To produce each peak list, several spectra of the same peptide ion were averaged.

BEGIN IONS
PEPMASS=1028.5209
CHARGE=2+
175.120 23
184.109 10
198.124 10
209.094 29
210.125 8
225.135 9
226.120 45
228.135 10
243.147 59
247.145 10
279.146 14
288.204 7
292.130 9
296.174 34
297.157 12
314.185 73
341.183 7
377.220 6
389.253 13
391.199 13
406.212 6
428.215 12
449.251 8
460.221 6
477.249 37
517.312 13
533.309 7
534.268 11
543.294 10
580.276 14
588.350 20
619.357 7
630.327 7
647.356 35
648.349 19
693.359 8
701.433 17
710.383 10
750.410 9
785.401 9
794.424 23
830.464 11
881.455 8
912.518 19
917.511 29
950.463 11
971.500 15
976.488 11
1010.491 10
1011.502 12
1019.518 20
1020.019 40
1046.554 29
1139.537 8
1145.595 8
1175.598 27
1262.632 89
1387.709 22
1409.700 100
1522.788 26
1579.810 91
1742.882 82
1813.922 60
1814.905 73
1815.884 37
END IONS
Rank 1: NKAYGLFSEESELAQTLR (confident)
Modifications: none
Matched intensity: 81%
Backbone bonds with an ion: 16 of 17
Protein: Nucleoid-associated protein YejK (yejK, P33920)
Species: Escherichia coli
Residues whose order the peaks leave open: S11-E12
Peaks accounted for: y1 (175.120) | b2-18 (225.135) | b2-17 (226.120) | b2 (243.147) | y2 (288.204) | int. AYG (292.130) | b3-18 (296.174) | b3-17 (297.157) | b3 (314.185) | y3 (389.253) | a4 (449.251) | b4-17 (460.221) | b4 (477.249) | y4 (517.312) | b5 (534.268) | y5 (588.350) | a6 (619.357) | b6-17 (630.327) | b6 (647.356) | b6 M+1 (648.349) | y6 (701.433) | b7 (794.424) | b8 (881.455) | y8 (917.511) | y17(2+) (971.500) | b9 (1010.491) | b9 M+1 (1011.502) | p-18(2+) (1019.518) | p-17(2+) (1020.019) | y9 (1046.554) | b10 (1139.537) | y10 (1175.598) | y11 (1262.632) | y12 (1409.700) | y13 (1522.788) | y14 (1579.810) | y15 (1742.882) | y16 (1813.922) | y16 M+1 (1814.905) | y16 M+2 (1815.884)

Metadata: The specimen is from Escherichia coli. Fragmentation | HCD.